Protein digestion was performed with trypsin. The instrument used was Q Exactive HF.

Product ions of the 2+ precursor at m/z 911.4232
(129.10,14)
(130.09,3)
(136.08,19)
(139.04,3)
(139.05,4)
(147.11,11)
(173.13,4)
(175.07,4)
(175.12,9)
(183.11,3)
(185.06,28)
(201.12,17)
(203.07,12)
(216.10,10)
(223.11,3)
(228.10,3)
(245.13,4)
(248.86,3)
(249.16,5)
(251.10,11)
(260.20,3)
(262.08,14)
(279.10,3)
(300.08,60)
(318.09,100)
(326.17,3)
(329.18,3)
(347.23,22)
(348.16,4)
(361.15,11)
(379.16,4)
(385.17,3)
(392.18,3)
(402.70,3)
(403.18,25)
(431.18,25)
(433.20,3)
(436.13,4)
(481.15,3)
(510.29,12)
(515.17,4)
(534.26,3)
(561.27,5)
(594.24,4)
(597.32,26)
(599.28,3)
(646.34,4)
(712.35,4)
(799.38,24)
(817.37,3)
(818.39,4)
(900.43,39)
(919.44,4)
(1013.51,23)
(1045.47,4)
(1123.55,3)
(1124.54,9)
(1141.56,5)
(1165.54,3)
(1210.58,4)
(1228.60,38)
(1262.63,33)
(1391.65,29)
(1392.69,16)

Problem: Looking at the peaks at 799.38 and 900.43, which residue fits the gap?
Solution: The gap comes to 101.05. The residue that fits is threonine (T), residue mass 101.05.

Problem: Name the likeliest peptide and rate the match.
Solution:
* DSDIYSQLTSDSYSLK (very high)

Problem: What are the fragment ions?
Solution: 129.10 is y1-H2O, 130.09 is y1-NH3, 136.08 is imm. Y, 147.11 is y1, 173.13 is internal-SL-CO, 175.07 is a2, 183.11 is internal-SL-H2O, 185.06 is b2-H2O, 201.12 is internal-SL, 203.07 is b2, 216.10 is internal-SQ, 223.11 is internal-YS-CO, 251.10 is internal-YS, 260.20 is y2, 300.08 is b3-H2O, 318.09 is b3, 329.18 is internal-SQL, 347.23 is y3, 361.15 is internal-YSQ-H2O, 379.16 is internal-YSQ, 392.18 is internal-DIY, 403.18 is a4, 431.18 is b4, 510.29 is y4, 594.24 is b5, 597.32 is y5, 712.35 is y6, 799.38 is y7, 900.43 is y8, 1013.51 is y9, 1123.55 is y10-H2O, 1124.54 is y10-NH3, 1141.56 is y10, 1210.58 is y11-H2O, 1228.60 is y11, 1391.65 is y12

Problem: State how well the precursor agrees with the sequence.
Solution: Compared with the calculated m/z (911.4231), the error amounts to +0.1 ppm.

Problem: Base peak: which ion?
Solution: The peak at m/z 318.09 is the ion b3, which here means the first 3 residues (DSD), charge 1+.

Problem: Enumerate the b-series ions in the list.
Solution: b2, b3, b4 and b5.